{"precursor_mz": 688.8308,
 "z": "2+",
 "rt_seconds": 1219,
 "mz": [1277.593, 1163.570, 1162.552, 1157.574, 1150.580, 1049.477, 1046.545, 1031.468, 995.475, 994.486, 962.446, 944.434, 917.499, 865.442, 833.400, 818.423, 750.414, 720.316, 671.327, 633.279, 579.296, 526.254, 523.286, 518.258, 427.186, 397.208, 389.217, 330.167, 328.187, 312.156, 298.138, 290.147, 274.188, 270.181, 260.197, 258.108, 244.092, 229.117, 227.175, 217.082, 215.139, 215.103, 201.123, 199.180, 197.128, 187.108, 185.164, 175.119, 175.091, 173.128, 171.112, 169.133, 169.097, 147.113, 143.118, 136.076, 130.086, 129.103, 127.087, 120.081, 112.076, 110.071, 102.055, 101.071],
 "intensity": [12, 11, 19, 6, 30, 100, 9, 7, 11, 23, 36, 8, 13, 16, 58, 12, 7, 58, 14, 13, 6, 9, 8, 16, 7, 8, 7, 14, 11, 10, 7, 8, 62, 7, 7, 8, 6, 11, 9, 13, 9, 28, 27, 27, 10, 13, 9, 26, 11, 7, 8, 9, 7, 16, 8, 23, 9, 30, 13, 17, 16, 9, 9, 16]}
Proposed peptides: {"VDISELSDEDVR": 0.99}
PTMs: none; Precursor mass error: +0.2 ppm; Explained intensity: 55%; Bond coverage: 11 of 11; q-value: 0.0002; Precursor neutral mass: 1375.647 Da; Residues whose order the peaks leave open: none
Annotation:
- 1049.477: y9
- 274.188: y2
- 720.316: y6
- 833.400: y7
- 962.446: y8
- 215.103: b2
- 201.123: int IS
- 175.119: y1
- 1162.552: y10
- 518.258: y4
- 330.167: int ISE
- 187.108: a2
- 217.082: int SE
- 633.279: y5
- 1277.593: y11
- 328.187: b3
- 229.117: int DI
- 312.156: int ISE-18
- 526.254: b5-18
- 102.055: Imm-E
- 397.208: b4-18
- 944.434: y8-18
- 1031.468: y9-18
- 389.217: y3
- 173.128: int IS-28

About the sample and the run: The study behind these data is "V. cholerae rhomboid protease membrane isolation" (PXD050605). Sample organism: Vibrio cholerae O1 biovar El Tor str. N16961. The sample: strain: N16961; material: membrane fraction; fraction: gel band 10. Cleavage enzyme: trypsin. MS/MS acquired on Orbitrap Fusion Lumos.